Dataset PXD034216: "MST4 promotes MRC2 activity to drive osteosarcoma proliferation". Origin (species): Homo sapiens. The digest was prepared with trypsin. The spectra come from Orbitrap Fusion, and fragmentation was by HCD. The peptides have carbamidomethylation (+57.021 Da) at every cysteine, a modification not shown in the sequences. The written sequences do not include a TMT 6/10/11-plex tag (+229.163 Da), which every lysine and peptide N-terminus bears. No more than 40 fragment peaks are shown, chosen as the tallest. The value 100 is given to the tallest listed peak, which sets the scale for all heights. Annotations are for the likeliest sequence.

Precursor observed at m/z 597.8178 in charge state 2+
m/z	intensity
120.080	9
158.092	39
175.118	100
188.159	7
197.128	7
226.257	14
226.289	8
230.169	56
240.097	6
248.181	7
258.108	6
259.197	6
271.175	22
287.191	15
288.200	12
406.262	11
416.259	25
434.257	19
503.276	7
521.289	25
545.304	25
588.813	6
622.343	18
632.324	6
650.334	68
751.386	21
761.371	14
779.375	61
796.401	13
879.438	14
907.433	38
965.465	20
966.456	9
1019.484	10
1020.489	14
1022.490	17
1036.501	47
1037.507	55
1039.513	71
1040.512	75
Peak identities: {"immonium F": 120.080, "y1-17": 158.092, "y1": 175.118, "tag ion": 230.169, "internal-EQ-18": 240.097, "internal-EQ": 258.108, "a1": 259.197, "y2-17": 271.175, "b1": 287.191, "y2": 288.200, "a2": 406.262, "y3": 416.259, "b2": 434.257, "b3-18": 503.276, "b3": 521.289, "y4": 545.304, "p-18^2": 588.813, "b4-18": 632.324, "b4": 650.334, "y6": 761.371, "b5": 779.375, "a6": 879.438, "b6": 907.433}
Suggested sequence: GFSEEQLR
P(correct): 0.99
PTMs: only the fixed ones; Theoretical neutral mass: 1193.6243 Da; Backbone bonds with an ion: 7 of 7; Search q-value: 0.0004; Measured neutral mass: 1193.621 Da